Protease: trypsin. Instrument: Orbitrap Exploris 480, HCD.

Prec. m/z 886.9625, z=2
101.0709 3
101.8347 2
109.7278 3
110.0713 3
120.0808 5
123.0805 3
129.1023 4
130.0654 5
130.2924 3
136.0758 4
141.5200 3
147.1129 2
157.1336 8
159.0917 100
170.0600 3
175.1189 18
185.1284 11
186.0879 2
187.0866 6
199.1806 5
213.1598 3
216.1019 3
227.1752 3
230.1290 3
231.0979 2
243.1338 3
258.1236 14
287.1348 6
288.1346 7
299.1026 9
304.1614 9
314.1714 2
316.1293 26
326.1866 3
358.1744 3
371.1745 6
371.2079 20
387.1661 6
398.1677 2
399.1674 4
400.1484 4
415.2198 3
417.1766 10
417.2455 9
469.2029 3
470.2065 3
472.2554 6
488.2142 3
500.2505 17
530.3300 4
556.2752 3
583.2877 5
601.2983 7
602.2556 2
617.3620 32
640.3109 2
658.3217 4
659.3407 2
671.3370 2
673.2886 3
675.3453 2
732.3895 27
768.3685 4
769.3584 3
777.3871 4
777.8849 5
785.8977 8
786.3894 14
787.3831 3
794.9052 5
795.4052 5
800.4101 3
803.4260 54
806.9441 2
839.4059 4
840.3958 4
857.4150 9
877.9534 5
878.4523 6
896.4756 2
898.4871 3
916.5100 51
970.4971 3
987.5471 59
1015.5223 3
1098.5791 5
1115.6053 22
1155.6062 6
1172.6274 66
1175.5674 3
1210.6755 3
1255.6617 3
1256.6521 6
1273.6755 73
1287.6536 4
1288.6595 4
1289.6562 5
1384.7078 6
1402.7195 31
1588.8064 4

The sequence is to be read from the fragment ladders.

For the precursor at m/z 886.9625 in charge state 2+, the neutral mass is 1771.910 Da.

y ions in order from the C-terminus, measured from water plus a proton (19.018):
y1 175.1189: +156.1011 = R
y2 304.1614: +129.0425 = E
y3 417.2455: +113.0841 = L/I
y4 530.3300: +113.0845 = L/I
y5 617.3620: +87.0320 = S
y6 732.3895: +115.0275 = D
y7 803.4260: +71.0365 = A
y8 916.5100: +113.0840 = L/I
y9 987.5471: +71.0371 = A
y10 1115.6053: +128.0582 = Q
y11 1172.6274: +57.0221 = G
y12 1273.6755: +101.0481 = T
y13 1402.7195: +129.0440 = E
y14 1588.8064: +186.0869 = W
Taking the last y ion from MH+ leaves 184.11 = a gap consistent with A + L/I

Stepping through the b ions from the N-terminus, beginning from a proton (1.007):
b2 185.1284: +184.1211 = a gap consistent with A + L/I
b3 371.2079: +186.0795 = W
b4 500.2505: +129.0426 = E
b5 601.2983: +101.0478 = T
b6 658.3217: +57.0234 = G
b8 857.4150: +199.0933 = a gap consistent with A + Q
b9 970.4971: +113.0821 = L/I

So far the sequence reads <184.1211>WETGQALADSLLER, with masses in place of the unread parts. L stands for leucine or isoleucine, which have the same mass.

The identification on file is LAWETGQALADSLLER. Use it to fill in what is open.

LA accounts for the 184.1211 gap (calc. 184.121).
The peptide's calculated mass is 1771.910 Da.

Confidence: 0.99
Fragment matches: [(175.1189, "y1"), (304.1614, "y2"), (417.2455, "y3"), (530.3300, "y4"), (617.3620, "y5"), (732.3895, "y6"), (803.4260, "y7"), (916.5100, "y8"), (987.5471, "y9"), (1115.6053, "y10"), (1172.6274, "y11"), (1273.6755, "y12"), (1402.7195, "y13"), (1588.8064, "y14"), (794.9052, "y14++"), (185.1284, "b2"), (371.2079, "b3"), (500.2505, "b4"), (601.2983, "b5"), (658.3217, "b6"), (857.4150, "b8"), (970.4971, "b9"), (287.1348, "y2-NH3"), (1098.5791, "y10-NH3"), (1155.6062, "y11-NH3"), (1255.6617, "y12-H2O"), (1256.6521, "y12-NH3"), (1384.7078, "y13-H2O"), (785.8977, "y14-H2O++"), (583.2877, "b5-H2O"), (640.3109, "b6-H2O"), (768.3685, "b7-H2O"), (769.3584, "b7-NH3"), (839.4059, "b8-H2O"), (840.3958, "b8-NH3"), (157.1336, "a2"), (472.2554, "a4"), (877.9534, "prec-H2O++"), (878.4523, "prec-NH3++"), (186.0879, "GQ internal"), (199.1806, "LL-CO internal"), (227.1752, "LL internal"), (230.1290, "AW-CO internal"), (231.0979, "ET internal"), (243.1338, "LE internal"), (258.1236, "AW internal"), (288.1346, "WE-CO internal"), (316.1293, "WE internal"), (358.1744, "TGQA internal"), (387.1661, "AWE internal"), (399.1674, "WET-H2O internal"), (417.1766, "WET internal"), (488.2142, "AWET internal"), (101.0709, "immonium Q"), (159.0917, "immonium W"), (795.4052, "y14++ isotope")]